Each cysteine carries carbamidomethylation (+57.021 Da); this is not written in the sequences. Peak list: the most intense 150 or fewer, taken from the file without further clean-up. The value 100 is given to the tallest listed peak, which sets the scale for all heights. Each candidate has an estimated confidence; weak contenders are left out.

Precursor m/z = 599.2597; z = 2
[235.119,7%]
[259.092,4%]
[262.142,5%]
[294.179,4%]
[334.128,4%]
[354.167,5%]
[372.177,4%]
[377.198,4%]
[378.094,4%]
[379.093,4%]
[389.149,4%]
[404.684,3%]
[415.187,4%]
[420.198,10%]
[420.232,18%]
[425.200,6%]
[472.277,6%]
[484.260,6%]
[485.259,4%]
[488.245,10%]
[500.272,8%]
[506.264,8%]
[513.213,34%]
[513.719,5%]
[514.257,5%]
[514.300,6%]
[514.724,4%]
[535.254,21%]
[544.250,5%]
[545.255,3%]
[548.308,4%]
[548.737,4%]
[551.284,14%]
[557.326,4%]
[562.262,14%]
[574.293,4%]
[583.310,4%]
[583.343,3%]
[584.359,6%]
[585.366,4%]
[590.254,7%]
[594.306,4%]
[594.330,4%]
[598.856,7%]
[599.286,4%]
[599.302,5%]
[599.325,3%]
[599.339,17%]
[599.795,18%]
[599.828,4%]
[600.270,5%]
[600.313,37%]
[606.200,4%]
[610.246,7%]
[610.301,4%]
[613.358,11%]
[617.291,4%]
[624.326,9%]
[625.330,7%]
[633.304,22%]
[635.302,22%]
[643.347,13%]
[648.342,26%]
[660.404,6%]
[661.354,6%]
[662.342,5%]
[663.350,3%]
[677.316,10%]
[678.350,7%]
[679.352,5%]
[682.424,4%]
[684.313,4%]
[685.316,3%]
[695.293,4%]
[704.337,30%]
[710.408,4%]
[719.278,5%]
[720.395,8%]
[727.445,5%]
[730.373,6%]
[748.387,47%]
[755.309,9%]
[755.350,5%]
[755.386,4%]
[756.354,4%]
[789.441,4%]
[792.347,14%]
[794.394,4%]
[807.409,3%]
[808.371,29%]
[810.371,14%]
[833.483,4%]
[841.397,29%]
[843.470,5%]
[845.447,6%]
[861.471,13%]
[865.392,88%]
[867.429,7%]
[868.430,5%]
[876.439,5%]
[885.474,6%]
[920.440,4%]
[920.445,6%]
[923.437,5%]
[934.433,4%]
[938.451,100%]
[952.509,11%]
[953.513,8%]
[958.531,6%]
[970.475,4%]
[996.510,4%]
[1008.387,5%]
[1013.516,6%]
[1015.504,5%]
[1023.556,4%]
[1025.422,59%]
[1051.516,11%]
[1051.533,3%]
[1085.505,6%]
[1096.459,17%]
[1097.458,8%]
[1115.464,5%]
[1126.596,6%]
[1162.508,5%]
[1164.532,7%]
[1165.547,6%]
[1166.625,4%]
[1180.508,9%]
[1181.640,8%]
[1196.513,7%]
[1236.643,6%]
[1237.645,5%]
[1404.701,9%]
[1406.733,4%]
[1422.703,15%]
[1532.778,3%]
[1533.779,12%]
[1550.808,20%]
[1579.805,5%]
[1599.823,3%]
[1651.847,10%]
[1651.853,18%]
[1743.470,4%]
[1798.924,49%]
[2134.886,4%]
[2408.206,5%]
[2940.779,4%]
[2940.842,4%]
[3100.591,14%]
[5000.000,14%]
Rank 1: TACGCLDCLK (80%); TACGCLDCIK (15%)
Peak identities (best match):
y7: 865.392
y8: 1025.422
y8^2: 513.213
y6: 808.371
y5: 648.342
y4: 535.254
y3: 420.232
y9: 1096.459
y9 M+1: 1097.458
precursor-H2O^2: 590.254
y8^2 M+1: 513.719
y8-NH3: 1008.387
int(CLD): 389.149
y9^2: 548.737
int(CGC): 378.094
y6^2: 404.684

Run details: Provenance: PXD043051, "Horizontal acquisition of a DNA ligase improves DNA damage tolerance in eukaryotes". The biological material was derived from Adineta vaga. Recorded for this sample: material: whole animal soluble protein extract. Digested with trypsin. The instrument was timsTOF Pro.